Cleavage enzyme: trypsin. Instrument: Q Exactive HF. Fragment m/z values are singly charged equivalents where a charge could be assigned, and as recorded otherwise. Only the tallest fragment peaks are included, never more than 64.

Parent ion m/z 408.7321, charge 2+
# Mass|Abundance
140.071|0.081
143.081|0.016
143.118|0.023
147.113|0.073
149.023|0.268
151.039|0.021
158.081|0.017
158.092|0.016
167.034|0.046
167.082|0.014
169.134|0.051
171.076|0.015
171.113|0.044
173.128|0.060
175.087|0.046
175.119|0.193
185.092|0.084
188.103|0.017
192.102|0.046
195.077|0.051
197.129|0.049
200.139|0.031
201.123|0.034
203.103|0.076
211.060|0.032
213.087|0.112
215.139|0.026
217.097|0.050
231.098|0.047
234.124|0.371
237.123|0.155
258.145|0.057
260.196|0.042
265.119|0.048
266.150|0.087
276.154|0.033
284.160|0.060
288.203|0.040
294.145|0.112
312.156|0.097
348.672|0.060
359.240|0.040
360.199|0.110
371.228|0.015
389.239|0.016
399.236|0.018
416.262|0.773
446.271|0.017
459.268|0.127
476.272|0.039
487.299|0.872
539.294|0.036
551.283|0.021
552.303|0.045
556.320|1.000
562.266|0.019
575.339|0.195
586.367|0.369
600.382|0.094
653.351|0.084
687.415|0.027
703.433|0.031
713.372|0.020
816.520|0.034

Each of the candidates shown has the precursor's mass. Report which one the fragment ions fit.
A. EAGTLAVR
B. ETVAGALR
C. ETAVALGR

Answer: B, ETVAGALR. A count of matched b and y ions gives 2 for A, 8 for B and 5 for C.

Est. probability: 99%
Peak assignments:
y1	175.119
y2	288.203
y3	359.240
y4	416.262
y5	487.299
y6	586.367
y7	687.415
b2	231.098
y1-NH3	158.092
y4-NH3	399.236
b2-H2O	213.087
b3-H2O	312.156
a2	203.103